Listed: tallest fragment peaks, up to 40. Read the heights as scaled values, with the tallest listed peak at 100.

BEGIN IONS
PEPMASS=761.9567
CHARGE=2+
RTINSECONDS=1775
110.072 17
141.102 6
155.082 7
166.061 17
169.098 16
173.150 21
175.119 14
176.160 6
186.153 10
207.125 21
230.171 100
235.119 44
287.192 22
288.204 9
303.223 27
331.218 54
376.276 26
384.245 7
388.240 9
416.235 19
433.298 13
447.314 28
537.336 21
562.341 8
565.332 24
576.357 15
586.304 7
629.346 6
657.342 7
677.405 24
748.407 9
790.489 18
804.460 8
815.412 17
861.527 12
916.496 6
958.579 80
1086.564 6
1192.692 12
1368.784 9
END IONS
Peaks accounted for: 376.276 [y1 +K[TMT6plex]]; 447.314 [y2 +A]; 576.357 [y3 +E]; 677.405 [y4 +T]; 790.489 [y5 +L]; 861.527 [y6 +A]; 958.579 [y7 +P]; 1192.692 [y9 +PH]; 331.218 [b1 +[TMT6plex]-T]; 565.332 [b3 +PH]; 303.223 [a1]; 537.336 [a3]; 141.102 [int(PA-CO)]; 169.098 [int(PA)]; 207.125 [int(PH-CO)]; 235.119 [int(PH)]; 110.072 [Imm-H]; 230.171 [cleaved tag]
Putative peptide: [TMT6plex]-TPHPALTEAK[TMT6plex]
Chance of being right: 99%
PTMs: a TMT 6/10/11-plex tag on the N-terminus and a TMT 6/10/11-plex tag on K10 | Chemical formula: C63[13C]8H117N15[15N]2O19 | Calculated mass: 1521.8921 Da | Matched intensity: 70% | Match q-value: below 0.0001 | Taxon: Escherichia coli | Order taken from the database: P2-H3

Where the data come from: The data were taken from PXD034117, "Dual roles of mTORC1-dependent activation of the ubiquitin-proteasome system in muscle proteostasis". Biological source: Mus musculus. Experimental condition: material: skeletal muscle. The proteins were cleaved with trypsin. Analysis was carried out on Q Exactive HF.